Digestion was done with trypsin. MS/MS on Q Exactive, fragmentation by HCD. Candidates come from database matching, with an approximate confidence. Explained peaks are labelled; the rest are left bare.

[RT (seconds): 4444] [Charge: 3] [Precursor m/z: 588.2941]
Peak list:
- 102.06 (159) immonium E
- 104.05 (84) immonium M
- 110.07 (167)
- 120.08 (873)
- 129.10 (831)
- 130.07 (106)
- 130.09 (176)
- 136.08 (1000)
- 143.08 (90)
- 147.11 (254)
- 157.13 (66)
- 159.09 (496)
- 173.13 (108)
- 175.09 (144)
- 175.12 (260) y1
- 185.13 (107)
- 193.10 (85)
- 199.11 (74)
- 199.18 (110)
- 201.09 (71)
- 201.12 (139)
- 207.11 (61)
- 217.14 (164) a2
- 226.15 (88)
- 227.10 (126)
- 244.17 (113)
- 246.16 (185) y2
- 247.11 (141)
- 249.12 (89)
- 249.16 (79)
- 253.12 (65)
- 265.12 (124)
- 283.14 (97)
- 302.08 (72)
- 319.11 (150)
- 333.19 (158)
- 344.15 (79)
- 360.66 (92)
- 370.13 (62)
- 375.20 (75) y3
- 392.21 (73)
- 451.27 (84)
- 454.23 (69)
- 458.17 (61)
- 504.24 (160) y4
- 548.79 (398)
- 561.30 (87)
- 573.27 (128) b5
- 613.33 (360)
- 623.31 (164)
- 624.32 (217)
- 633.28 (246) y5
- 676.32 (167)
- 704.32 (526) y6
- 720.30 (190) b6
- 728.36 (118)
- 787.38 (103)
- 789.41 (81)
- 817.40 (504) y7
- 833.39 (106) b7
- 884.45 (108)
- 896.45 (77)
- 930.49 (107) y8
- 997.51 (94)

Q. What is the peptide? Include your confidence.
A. MLEQAM[Oxidation]ILLAEEEAR
Est. probability: 0.98
Lower-ranked matches: none

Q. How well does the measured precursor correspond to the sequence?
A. The theoretical m/z is 588.2953, which gives an error of -2.1 ppm.

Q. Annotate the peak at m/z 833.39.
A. The m/z 833.39 peak is b7, meaning the first 7 residues (MLEQAMI), charge 1+.

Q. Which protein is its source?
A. IP13321p (Dmel\CG15784, Q9W4C1), residues 66 to 80.

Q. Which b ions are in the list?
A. b5, b6 and b7.